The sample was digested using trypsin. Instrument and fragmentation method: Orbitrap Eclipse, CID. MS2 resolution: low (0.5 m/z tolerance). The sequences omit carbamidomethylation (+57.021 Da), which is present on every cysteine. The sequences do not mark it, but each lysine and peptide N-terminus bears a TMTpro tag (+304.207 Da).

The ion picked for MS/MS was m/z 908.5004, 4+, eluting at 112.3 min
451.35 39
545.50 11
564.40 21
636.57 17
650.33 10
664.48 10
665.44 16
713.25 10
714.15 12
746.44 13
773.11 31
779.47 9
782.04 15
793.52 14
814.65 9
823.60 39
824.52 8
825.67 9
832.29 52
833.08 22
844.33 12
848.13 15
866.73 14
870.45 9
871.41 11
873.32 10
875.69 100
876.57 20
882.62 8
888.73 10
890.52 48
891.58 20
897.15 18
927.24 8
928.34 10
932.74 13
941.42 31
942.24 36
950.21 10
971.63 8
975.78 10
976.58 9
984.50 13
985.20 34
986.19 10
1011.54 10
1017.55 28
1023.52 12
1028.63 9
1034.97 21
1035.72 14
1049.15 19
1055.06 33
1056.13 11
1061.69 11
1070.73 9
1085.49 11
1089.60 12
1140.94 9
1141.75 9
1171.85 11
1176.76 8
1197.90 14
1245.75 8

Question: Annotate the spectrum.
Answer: y1 (451.35), y2 (564.40), y3 (665.44), y4 (793.52), y13²⁺ (875.69), y15²⁺ (984.50), y17²⁺ (1070.73), y19²⁺ (1171.85), b8 (1089.60), b16²⁺ (941.42), b17²⁺ (985.20), b14-H2O²⁺ (823.60), b15-H2O²⁺ (897.15), b14²⁺ or y12²⁺ (832.29)

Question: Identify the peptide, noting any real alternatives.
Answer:
  ASGSLQQLSLDSATFASPQDFGLVLQTLK: firm

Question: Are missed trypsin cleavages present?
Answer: None.